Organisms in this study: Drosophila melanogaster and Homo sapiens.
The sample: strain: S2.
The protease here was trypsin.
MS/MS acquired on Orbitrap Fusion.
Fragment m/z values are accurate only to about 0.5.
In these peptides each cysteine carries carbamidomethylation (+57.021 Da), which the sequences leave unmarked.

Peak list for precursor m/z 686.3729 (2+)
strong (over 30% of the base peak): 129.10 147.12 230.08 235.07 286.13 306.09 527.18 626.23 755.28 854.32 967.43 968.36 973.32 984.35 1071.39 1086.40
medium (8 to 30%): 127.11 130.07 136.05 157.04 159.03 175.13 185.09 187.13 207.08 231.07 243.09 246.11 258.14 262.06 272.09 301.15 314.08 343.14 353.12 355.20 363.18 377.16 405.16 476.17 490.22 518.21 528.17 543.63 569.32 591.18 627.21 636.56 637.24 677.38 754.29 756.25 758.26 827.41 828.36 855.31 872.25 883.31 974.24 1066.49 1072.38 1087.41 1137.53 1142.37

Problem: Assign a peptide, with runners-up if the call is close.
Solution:
  YAAVLVEVGGTHR [almost certain]

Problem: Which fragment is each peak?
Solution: 157.04 [y1-18] | 175.13 [y1] | 207.08 [a2] | 235.07 [b2] | 306.09 [b3] | 377.16 [a4] | 405.16 [b4] | 490.22 [a5] | 518.21 [b5] | 527.18 [y5] | 528.17 [y5 isotope] | 569.32 [y11^2+] | 626.23 [y6] | 627.21 [y6 isotope] | 677.38 [precursor-18^2+] | 755.28 [y7] | 756.25 [y7 isotope] | 827.41 [b8-18] | 854.32 [y8] | 855.31 [y8 isotope] | 967.43 [y9] | 968.36 [y9 isotope] | 1066.49 [y10] | 1137.53 [y11]

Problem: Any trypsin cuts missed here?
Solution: None were missed.

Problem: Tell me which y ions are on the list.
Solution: y1, y5, y6, y7, y8, y9, y10 and y11.